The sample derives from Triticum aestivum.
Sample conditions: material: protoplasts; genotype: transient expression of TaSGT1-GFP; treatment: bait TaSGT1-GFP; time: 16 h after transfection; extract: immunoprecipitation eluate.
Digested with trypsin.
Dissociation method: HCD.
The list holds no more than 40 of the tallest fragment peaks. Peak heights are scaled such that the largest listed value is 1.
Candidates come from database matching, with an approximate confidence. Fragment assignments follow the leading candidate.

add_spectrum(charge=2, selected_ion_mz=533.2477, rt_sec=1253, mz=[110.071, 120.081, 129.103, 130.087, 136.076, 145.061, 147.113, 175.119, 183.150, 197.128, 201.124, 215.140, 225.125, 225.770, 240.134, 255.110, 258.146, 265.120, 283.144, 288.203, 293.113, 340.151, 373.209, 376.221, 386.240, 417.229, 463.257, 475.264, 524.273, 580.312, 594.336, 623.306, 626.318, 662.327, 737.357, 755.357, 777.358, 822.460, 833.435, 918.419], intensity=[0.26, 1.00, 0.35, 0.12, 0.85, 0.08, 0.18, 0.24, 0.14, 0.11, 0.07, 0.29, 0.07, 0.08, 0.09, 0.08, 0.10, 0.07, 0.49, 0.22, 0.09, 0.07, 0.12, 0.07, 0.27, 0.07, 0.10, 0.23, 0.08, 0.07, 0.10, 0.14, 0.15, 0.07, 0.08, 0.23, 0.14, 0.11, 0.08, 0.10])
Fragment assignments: [(147.113, "y(1) +K"), (376.221, "y(3) +TQ"), (463.257, "y(4) +S"), (626.318, "y(5) +Y"), (755.357, "y(6) +E"), (918.419, "y(7) +Y"), (129.103, "y(1)-H2O"), (130.087, "y(1)-NH3"), (258.146, "y(2)-NH3"), (737.357, "y(6)-H2O"), (283.144, "a(2)"), (265.120, "internal YE-CO"), (293.113, "internal YE"), (120.081, "immonium F"), (136.076, "immonium Y")]
Candidates, best first:
#1 FYEYSTQK (confidence 0.99)
Modified residues: none
Chemical formula: C50H68N10O16
Theoretical neutral mass: 1064.4815 Da
Matched intensity: 55%
Backbone bonds with an ion: 6 of 7
Observed mass: 1064.481 Da